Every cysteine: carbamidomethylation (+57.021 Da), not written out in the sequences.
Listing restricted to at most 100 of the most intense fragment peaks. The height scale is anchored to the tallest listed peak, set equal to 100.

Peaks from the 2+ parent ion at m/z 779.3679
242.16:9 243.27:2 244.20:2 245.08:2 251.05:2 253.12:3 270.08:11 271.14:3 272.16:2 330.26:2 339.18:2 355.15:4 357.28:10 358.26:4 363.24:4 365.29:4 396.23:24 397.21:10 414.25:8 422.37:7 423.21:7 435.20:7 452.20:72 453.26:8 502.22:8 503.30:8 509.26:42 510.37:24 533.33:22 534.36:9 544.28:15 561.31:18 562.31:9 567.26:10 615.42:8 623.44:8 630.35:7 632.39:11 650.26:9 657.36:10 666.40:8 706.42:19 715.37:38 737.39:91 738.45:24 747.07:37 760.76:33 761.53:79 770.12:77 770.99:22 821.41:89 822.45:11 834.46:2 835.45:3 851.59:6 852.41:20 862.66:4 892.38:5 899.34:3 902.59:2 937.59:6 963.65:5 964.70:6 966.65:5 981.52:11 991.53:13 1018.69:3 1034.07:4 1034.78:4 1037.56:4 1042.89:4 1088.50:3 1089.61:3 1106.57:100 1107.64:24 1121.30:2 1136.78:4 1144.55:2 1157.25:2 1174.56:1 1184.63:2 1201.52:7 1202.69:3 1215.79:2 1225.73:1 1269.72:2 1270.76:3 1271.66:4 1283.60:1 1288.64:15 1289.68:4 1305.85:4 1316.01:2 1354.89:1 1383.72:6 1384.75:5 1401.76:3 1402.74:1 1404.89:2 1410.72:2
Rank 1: LRSGYEDAVDYNR
Estimated confidence: secure, 99%
Molecular formula: C66H100N20O24; Explained intensity: 55%; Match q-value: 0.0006; Protein's organism: Staphylococcus aureus; Precursor neutral mass: 1556.721 Da; Residues the ladder does not order: L1-R2
Peak annotations:
452.20	y3+
567.26	y4+
666.40	y5+
737.39	y6+
852.41	y7+
981.52	y8+
1144.55	y9+
1201.52	y10+
1288.64	y11+
357.28	b3+
414.25	b4+
706.42	b6+
821.41	b7+
892.38	b8+
991.53	b9+
1106.57	b10+
1269.72	b11+
1383.72	b12+
435.20	y3-NH3+
834.46	y7-H2O+
835.45	y7-NH3+
1271.66	y11-NH3+
253.12	b2-NH3+
339.18	b3-H2O+
396.23	b4-H2O+
1088.50	b10-H2O+
242.16	a2+
770.12	parent-H2O++
453.26	y3+ 13C
738.45	y6+ 13C
822.45	b7+ 13C
1107.64	b10+ 13C
1202.69	y10+ 13C
1289.68	y11+ 13C
1384.75	b12+ 13C

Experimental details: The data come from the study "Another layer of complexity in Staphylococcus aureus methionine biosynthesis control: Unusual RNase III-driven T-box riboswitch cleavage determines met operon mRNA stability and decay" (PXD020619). Taxon: Staphylococcus aureus subsp. aureus str. Newman. Experimental condition: strain: Newman; material: cells; medium: chemically defined medium without methionine; treatment: methionine addition after methionine deprivation; dose: 10 mM methionine. Peptides were produced with trypsin as the protease. Expect fragment mass errors of up to 0.5 m/z.